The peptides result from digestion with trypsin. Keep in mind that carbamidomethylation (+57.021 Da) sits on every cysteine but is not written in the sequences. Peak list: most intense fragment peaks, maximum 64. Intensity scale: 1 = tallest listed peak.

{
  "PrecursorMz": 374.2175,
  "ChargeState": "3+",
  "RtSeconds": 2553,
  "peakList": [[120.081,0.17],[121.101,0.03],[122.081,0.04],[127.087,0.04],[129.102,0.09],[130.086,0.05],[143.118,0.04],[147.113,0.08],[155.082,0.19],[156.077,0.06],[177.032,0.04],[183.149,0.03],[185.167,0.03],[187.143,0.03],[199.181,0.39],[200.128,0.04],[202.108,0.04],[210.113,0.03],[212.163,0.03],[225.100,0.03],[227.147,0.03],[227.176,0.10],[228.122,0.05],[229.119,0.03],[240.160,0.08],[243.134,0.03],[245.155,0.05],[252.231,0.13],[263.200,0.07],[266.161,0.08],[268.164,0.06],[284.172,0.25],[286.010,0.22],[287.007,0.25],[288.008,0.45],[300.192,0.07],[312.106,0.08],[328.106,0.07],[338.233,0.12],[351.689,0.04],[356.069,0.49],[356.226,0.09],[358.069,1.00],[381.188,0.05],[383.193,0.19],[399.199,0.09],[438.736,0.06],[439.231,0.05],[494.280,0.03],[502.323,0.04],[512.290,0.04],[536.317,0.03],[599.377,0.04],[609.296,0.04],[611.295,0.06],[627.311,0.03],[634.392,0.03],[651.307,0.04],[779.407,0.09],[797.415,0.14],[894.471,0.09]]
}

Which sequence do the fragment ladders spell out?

Charge 3+ and m/z 374.2175 put the neutral mass of the precursor at 1119.631 Da.

y ladder as read from the C-terminus, with water plus a proton (19.018) as the base:
y1 147.113: +128.095 = K
y2 284.172: +137.059 = H
y3 399.199: +115.027 = a mass that would fit D
y5 627.311: +228.112 = a gap consistent with D + L/I, or E + V, or M + P
y7 797.415: +170.104 = a gap consistent with A + V, or G + L/I
y8 894.471: +97.056 = P
Beyond the last y ion, up to the whole peptide (MH+): 226.17 = a mass that would fit L/I + L/I

These steps get as far as [gap 226.17]P[gap 170.104][gap 228.112][gap 115.027]HK, leaving the gaps open.

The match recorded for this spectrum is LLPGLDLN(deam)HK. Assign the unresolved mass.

LL accounts for the 226.17 gap (calc. 226.168).
GL accounts for the 170.104 gap (calc. 170.106).
DL accounts for the 228.112 gap (calc. 228.111).
N(deam) accounts for the 115.027 gap (calc. 115.027).
Calculated mass 1119.629 Da; observed 1119.631 Da.

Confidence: almost certain
Marked peaks:
- 129.10: y1-H2O
- 130.09: y1-NH3
- 147.11: y1
- 199.18: a2
- 227.18: b2
- 266.16: y2-H2O
- 268.16: int LPG
- 284.17: y2
- 381.19: y3-H2O
- 383.19: int PGLD
- 399.20: y3
- 438.74: y8-H2O++
- 609.30: y5-H2O
- 627.31: y5
- 779.41: y7-H2O
- 797.42: y7
- 894.47: y8